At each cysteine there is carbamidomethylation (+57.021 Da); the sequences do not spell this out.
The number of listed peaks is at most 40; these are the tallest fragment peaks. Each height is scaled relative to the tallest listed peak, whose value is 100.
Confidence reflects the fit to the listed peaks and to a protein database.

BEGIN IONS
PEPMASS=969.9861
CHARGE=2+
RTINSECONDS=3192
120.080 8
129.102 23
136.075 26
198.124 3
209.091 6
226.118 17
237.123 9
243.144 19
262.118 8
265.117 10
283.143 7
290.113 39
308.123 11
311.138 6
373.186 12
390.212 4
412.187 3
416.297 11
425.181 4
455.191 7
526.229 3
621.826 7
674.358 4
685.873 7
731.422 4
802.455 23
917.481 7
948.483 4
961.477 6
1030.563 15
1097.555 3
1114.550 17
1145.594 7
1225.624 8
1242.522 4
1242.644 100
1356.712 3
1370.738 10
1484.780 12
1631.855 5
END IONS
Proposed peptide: [Carbamyl]-TYFNKPDIDAWELRK
Match confidence: 99%
PTMs: carbamylation on the N-terminus; Chemical formula: C89H131N23O26; Theoretical neutral mass: 1937.9636 Da; Explained intensity: 80%; Cleavages seen: 10 of 14; Protein: Cytochrome c oxidase subunit 5A, mitochondrial (COX5A, P20674); Protein positions: 58-72; Protein's organism: Homo sapiens; Neutral mass: 1937.958 Da
Peaks accounted for: 1242.64 y10, 290.11 b2-H2O, 136.08 Imm-Y, 802.46 y6, 129.10 y1-H2O, 243.14 internal-NK, 1030.56 y8, 1484.78 y12, 416.30 y3, 308.12 b2, 1370.74 y11, 120.08 Imm-F, 262.12 internal-FN, 1225.62 y10-NH3, 917.48 y7, 621.83 y10^2+, 1145.59 y9, 283.14 internal-YF-CO, 685.87 y11^2+, 455.19 b3, 311.14 internal-YF, 961.48 prec-NH3^2+, 1631.86 y13, 390.21 internal-FNK, 425.18 internal-YFN, 731.42 y5

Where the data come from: Organism: Homo sapiens. Experimental condition: clinical group: histologically normal; time: adult; material: monocytes; extract: basic reversed-phase peptide fractionation; method: basic reversed-phase fractionation, LTQ Orbitrap Elite; fraction: 13. The technique used to fragment the peptides was HCD.